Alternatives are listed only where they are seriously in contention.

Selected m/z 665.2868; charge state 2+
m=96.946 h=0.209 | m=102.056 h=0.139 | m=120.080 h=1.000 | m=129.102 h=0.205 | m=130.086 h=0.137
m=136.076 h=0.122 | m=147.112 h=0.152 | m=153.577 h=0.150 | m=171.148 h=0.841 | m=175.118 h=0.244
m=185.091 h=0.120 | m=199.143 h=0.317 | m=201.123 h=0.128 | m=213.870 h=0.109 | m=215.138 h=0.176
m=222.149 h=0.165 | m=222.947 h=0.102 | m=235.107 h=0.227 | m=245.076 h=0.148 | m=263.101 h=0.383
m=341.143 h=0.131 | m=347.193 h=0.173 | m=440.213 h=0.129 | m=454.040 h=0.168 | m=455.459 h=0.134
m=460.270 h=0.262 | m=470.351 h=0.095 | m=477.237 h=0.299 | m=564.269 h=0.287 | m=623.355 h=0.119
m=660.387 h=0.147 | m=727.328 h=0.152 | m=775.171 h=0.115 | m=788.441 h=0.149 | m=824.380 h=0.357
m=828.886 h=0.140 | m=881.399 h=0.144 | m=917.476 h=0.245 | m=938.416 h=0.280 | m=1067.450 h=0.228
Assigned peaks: 175.118 y1 | 477.237 y5 | 564.269 y6 | 727.328 y7 | 824.380 y8 | 881.399 y9 | 938.416 y10 | 1067.450 y11 | 263.101 b2 | 235.107 a2 | 341.143 internal EGGP | 102.056 immonium E | 120.080 immonium F | 136.076 immonium Y
Candidates, best first: {"FDEGGPYSSSGAR": 0.99}
Mods: none
Calculated mass: 1328.5633 Da
Error: -3.2 ppm
Matched intensity: 45%
Cleavages seen: 8 of 12
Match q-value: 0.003
Species: Nitrospira moscoviensis
Observed mass: 1328.559 Da
Order not fixed by the main ion series: F1-D2, S9-A12

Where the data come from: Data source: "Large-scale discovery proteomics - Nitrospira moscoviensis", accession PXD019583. The analysed material came from Nitrospira moscoviensis. The digest was prepared with trypsin. Measured on Q Exactive.